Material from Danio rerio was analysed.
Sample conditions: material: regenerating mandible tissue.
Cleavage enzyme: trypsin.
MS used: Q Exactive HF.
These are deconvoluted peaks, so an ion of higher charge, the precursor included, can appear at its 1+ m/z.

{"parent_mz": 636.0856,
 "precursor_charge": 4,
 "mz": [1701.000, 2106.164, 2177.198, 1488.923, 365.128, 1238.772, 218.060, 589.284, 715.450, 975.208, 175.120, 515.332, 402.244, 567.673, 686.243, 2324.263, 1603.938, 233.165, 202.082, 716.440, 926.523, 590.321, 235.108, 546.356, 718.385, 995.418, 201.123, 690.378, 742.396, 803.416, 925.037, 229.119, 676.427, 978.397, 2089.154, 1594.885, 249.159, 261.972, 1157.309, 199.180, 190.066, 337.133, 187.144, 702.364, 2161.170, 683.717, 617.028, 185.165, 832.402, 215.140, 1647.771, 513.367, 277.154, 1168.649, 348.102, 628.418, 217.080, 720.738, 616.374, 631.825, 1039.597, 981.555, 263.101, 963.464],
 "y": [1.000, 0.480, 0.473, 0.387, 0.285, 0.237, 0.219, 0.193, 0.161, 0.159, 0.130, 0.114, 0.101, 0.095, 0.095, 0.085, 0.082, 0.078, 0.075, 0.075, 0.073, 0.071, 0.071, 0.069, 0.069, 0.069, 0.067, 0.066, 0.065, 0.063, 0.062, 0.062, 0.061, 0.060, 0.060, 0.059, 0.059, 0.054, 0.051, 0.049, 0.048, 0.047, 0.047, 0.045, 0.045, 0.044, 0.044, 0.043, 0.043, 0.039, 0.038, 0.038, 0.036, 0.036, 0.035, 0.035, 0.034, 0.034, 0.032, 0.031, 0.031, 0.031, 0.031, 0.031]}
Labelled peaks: y15 1701.000 | y19 2106.164 | y20 2177.198 | y13 1488.923 | b3 365.128 | y11 1238.772 | b2 218.060 | y1 175.120 | y15+++ 567.673 | y21 2324.263 | y14 1603.938 | int(SN) 202.082 | y10++ 546.356 | y12++ 676.427 | y19-NH3 2089.154 | a2 190.066 | a3 337.133 | y18+++ 683.717 | precursor-NH3++++ 631.825 | y17++ 981.555
Best hit: C(+57.02)GFAGSNFPDHIFPALVGRPIIR, probability 0.99
Modified residues: carbamidomethylation on C1; Mass error: +0.9 ppm; Bonds covered: 12 of 22; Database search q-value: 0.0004; Organism: Danio rerio; Observed mass: 2540.313 Da